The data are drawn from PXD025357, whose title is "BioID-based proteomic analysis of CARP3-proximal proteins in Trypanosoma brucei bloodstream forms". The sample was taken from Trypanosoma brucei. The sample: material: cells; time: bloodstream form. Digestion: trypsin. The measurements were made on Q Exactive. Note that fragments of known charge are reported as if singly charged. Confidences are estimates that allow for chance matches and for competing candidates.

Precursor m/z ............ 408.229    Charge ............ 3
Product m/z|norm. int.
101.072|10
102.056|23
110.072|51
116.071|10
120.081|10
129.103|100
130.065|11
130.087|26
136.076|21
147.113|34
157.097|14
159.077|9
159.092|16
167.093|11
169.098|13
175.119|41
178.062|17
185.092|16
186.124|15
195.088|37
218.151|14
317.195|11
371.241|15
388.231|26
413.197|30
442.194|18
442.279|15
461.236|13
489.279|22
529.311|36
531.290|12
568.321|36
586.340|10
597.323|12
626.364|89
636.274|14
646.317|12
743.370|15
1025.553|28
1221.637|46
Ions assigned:
110.072  Imm-H
175.119  y1+
186.124  y3++
371.241  y3+
413.197  b3+
442.279  y4+
529.311  y5+
597.323  b5+
626.364  y6+
Leading candidate: KM(ox)HLAPSAPVR
P(correct): 99%
Modified residues: oxidation on M2 | Molecular formula: C53H91N17O14S | Calculated monoisotopic mass: 1221.6652 Da | Share of listed intensity explained: 32% | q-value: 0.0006 | Neutral mass: 1221.665 Da | Order not fixed by the main ion series: K1-H3, L4-A5, P9-V10